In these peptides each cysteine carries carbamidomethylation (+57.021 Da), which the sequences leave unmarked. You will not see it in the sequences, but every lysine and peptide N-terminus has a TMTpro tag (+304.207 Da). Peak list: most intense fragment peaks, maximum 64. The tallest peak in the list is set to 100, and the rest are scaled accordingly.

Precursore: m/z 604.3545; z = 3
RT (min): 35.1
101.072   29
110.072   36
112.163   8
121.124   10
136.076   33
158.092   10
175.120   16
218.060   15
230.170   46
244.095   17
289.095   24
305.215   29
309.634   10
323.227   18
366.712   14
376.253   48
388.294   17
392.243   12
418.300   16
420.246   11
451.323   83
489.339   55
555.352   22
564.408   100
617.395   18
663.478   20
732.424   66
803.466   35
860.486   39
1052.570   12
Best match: AIQDAGCQVLK 99%
PTMs: only the fixed ones
Elemental formula: C66[13C]14H137N17[15N]4O23S
Theoretical neutral mass: 1810.0268 Da
Species: Mus musculus
Stretches of unproven order: C7-Q8
Annotated peaks: 101.072 is Q immonium | 218.060 is internal GC | 244.095 is internal QD | 305.215 is whole tag | 376.253 is b1 | 451.323 is y1 | 489.339 is b2 | 564.408 is y2 | 617.395 is b3 | 663.478 is y3 | 732.424 is b4 | 803.466 is b5 | 860.486 is b6

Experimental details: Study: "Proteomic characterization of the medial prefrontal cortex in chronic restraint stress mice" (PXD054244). This one is from Mus musculus. Recorded for this sample: material: medial prefrontal cortex. Digestion protease: trypsin. The mass spectrometer was Orbitrap Fusion Lumos.